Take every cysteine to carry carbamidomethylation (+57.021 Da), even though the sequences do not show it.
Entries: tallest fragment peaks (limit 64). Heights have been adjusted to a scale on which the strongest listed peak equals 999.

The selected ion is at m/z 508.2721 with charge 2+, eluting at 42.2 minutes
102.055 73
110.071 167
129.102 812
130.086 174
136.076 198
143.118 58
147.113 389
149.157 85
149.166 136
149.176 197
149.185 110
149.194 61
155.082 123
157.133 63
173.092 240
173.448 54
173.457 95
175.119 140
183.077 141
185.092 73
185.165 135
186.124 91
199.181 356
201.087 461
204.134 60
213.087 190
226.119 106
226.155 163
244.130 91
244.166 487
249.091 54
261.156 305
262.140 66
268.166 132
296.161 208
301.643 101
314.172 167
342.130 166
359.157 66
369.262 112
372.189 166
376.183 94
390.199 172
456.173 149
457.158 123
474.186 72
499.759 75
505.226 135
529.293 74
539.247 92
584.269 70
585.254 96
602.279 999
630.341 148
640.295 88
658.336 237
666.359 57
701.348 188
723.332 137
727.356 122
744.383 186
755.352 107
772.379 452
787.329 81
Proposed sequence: RVICENPK - firm, 98%
Monoisotopic mass: 1014.5280 Da
Precursor error: +1.6 ppm
Bonds covered: 5 of 7
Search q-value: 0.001
Precursor neutral mass: 1014.530 Da
Cleavage: one end was not made by the enzyme
Residues the ladder does not order: R1-I3
Assignments: 147.11: y(1); 244.17: y(2); 244.13: y(4) 2+; 369.26: b(3); 529.29: b(4); 658.34: b(5); 772.38: b(6); 129.10: y(1)-H2O; 130.09: y(1)-NH3; 226.16: y(2)-H2O; 755.35: b(6)-NH3; 630.34: a(5); 744.38: a(6); 499.76: precursor-NH3 2+; 102.06: imm(E)

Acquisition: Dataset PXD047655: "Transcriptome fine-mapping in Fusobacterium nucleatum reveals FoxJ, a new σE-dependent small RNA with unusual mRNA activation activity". The sample analysed here came from Fusobacterium nucleatum subsp. nucleatum ATCC 23726. Sample conditions: strain: ATCC 23726; material: cells; genome: NZ_CP028109.1. Cleaved with trypsin. Spectra from Orbitrap Fusion, fragmentation method HCD.